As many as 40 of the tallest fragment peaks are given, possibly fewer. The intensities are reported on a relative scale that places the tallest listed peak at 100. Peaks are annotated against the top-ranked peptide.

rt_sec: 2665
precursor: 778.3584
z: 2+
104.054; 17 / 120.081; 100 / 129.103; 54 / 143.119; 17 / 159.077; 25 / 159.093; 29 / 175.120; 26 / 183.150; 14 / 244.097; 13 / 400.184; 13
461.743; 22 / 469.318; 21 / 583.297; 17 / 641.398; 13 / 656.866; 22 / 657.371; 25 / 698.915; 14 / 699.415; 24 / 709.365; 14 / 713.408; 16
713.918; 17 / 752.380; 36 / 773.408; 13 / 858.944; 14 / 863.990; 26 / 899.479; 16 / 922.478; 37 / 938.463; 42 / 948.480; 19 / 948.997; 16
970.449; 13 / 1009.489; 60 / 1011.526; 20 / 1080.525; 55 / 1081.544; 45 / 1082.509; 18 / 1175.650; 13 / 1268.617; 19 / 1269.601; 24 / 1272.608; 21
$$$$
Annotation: 104.054 immonium M, 159.077 b2, 159.093 immonium W, 175.120 y1, 752.380 y5, 938.463 y6, 1009.489 y7, 1080.525 y8, 1268.617 y10
Ranking:
* TGEGMAAWYDWLR | secure, 99%
Monoisotopic mass: 1554.6925 Da | Intensity explained: 30% | Backbone bonds with an ion: 7 of 12 | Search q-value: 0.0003 | From protein: Hydrogenase accessory protein HypB (hypB, A0A4P6HM00) | Protein positions: 198-210
Likely also present: KVQITAQEKGDLIMIGIGGFSPLEGFMTK (4+), giving 469.318 b4, 583.297 y5, 641.398 b6, 922.478 y8

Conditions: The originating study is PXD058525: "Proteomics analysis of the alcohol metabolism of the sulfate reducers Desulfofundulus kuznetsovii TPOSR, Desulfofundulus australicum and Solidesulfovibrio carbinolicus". Recorded for this sample: material: cells; genotype: wild type; treatment: electron donor: ethanol; dose: 20 mM; medium: sulfate basal medium with cobalt and vitamin B12; time: mid-exponential phase. For digestion, trypsin was used. Measured on Orbitrap Exploris 480 (HCD).